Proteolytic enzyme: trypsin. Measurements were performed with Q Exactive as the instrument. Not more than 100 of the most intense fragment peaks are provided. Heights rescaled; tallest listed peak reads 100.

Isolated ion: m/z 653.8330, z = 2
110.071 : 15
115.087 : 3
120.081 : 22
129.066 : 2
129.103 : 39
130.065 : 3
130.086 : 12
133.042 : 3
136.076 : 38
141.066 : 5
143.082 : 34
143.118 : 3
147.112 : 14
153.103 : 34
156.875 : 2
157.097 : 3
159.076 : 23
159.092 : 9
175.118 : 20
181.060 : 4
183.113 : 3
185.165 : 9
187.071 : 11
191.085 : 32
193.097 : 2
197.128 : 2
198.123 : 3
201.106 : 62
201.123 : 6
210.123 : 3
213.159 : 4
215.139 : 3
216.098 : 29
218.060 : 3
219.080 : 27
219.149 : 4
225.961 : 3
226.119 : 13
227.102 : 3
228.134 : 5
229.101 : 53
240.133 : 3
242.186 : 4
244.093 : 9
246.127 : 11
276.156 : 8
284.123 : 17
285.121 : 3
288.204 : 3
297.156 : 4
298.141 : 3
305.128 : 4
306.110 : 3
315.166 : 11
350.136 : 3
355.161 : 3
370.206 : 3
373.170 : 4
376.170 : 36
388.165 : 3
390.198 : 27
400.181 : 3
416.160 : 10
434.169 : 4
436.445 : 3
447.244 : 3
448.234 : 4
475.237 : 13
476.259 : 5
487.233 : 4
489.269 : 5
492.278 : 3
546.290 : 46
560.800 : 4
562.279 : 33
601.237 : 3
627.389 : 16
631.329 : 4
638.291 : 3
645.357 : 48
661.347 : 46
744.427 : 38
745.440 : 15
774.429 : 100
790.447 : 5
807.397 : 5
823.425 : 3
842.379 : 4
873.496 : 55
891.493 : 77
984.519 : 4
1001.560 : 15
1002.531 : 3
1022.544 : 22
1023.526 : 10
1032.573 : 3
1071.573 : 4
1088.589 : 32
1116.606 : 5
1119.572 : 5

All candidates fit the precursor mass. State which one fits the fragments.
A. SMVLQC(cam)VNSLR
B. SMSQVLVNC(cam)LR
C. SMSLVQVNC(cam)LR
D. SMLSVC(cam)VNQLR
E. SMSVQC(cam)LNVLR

(B)
In terms of matched b and y ions, the counts are 5 for A, 12 for B, 9 for C, 4 for D and 7 for E.

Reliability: 99%
Assignments:
175.118  y1+
288.204  y2+
448.234  y3+
562.279  y4+
661.347  y5+
774.429  y6+
873.496  y7+
1001.560  y8+
1088.589  y9+
219.080  b2+
306.110  b3+
434.169  b4+
984.519  y8-NH3+
1071.573  y9-NH3+
416.160  b4-H2O+
191.085  a2+
297.156  internal SQV-H2O
315.166  internal SQV
388.165  internal NC(cam)L
487.233  internal LVNC(cam)
133.042  imm. C(cam)